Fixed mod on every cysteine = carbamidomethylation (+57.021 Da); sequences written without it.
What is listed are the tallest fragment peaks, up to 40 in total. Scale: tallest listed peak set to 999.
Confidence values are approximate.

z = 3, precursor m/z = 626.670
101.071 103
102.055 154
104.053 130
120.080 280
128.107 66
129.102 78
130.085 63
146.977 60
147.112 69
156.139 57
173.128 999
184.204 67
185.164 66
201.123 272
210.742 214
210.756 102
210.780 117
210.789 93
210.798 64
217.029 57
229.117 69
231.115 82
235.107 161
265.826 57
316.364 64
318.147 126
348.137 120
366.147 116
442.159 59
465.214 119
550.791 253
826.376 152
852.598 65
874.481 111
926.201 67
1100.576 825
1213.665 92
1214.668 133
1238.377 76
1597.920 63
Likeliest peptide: TVFSMVIPEVEEELKK
Certainty: 90%
Elemental formula: C85H140N18O27S; Explained intensity: 72%; Bond coverage: 5 of 15; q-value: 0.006; From protein: Isochorismatase domain-containing protein 1-like (LOC116298467, A0A6P8I4K3)
Assigned peaks: 173.13 is a2+ | 1100.58 is y9+ | 120.08 is imm(F) | 201.12 is b2+ | 550.79 is y9++ | 235.11 is internal-FS | 102.06 is imm(E) | 1214.67 is y10+ 13C | 104.05 is imm(M) | 318.15 is internal-SMV | 348.14 is internal-FSM-H2O | 465.21 is internal-VFSM | 366.15 is internal-FSM | 874.48 is y7+ | 1213.67 is y10+ | 231.12 is internal-MV | 129.10 is y1-H2O+ | 229.12 is internal-EV | 147.11 is y1+ | 130.09 is y1-NH3+

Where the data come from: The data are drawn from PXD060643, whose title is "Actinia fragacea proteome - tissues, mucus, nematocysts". Taxon: Actinia fragacea. Experimental condition: extract: SDT buffer protein extract, trypsin digest. Proteolytic enzyme: trypsin. Tandem mass spectra were obtained on Q Exactive HF.